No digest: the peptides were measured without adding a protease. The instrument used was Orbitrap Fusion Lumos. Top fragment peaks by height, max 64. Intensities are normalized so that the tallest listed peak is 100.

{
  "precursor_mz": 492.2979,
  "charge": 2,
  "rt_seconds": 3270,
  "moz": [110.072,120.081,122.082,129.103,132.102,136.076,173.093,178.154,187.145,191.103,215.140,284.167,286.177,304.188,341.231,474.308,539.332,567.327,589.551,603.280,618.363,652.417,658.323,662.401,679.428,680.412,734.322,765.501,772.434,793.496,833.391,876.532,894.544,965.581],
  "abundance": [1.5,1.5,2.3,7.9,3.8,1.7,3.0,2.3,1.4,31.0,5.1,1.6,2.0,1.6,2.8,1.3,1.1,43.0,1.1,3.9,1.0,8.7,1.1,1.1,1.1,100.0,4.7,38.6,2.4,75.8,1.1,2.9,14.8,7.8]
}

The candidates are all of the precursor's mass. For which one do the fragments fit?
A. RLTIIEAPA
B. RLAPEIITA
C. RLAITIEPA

RLAPEIITA, labeled B. Per candidate, the matched b and y ions number 1 for A, 8 for B and 2 for C.

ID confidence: 99%
Explained peaks: {"y(2) +TA": 191.10, "y(3) +I": 304.19, "b(3) +RLA": 341.23, "b(5) +PE": 567.33, "b(5)²⁺": 284.17, "b(6) +I": 680.41, "b(7) +I": 793.50, "b(8) +T": 894.54, "y(2)-H2O": 173.09, "y(3)-H2O": 286.18, "b(6)-H2O": 662.40, "b(8)-H2O": 876.53, "a(5)": 539.33, "a(6)": 652.42, "a(7)": 765.50, "internal-IT-CO": 187.15, "internal-IT": 215.14}